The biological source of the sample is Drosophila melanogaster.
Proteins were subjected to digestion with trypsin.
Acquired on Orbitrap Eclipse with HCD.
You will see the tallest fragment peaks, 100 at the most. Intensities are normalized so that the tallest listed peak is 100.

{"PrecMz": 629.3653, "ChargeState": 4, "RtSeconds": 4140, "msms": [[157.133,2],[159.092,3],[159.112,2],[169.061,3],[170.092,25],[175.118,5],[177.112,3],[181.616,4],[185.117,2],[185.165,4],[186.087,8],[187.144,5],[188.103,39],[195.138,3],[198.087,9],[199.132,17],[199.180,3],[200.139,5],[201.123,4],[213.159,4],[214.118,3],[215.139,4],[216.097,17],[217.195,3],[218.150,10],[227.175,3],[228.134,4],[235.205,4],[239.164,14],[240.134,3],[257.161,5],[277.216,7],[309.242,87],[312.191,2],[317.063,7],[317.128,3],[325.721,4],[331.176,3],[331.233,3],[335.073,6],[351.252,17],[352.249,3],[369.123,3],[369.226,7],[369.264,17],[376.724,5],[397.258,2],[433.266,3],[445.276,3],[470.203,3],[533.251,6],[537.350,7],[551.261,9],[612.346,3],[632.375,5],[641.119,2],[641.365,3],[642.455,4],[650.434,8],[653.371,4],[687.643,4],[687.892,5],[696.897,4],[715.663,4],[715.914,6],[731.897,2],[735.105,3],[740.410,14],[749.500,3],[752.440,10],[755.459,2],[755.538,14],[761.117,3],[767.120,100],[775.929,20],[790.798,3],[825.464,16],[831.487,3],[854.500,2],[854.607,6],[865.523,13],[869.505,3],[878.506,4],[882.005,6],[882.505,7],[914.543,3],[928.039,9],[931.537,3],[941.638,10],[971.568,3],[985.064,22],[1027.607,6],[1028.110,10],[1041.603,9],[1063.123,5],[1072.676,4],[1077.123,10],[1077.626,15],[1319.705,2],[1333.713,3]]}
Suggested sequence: [Carbamidomethyl]-SAPARIVIVASELYRLSSVNLAK (confidence 0.80) / something unlisted (confidence 0.20)
Matched peaks: 767.120 = y21^3; 188.103 = a2; 775.929 = y14^2; 216.097 = b2; 825.464 = y15^2; 740.410 = y13^2; 865.523 = b8; 752.440 = b7; 218.150 = y2; 198.087 = b2-18; 650.434 = int(PARIVI); 537.350 = int(PARIV); 882.505 = y16^2+i; 882.005 = y16^2; 687.892 = y12-18^2; 200.139 = y2-18; 632.375 = y11^2; 376.724 = b7^2; 653.371 = b6; 201.123 = y2-17; 696.897 = y12^2; 790.798 = y22^3; 445.276 = y4; 240.134 = int(APA); 931.537 = y17^2; 331.233 = y3; 433.266 = b8^2; 831.487 = y8; 731.897 = y13-17^2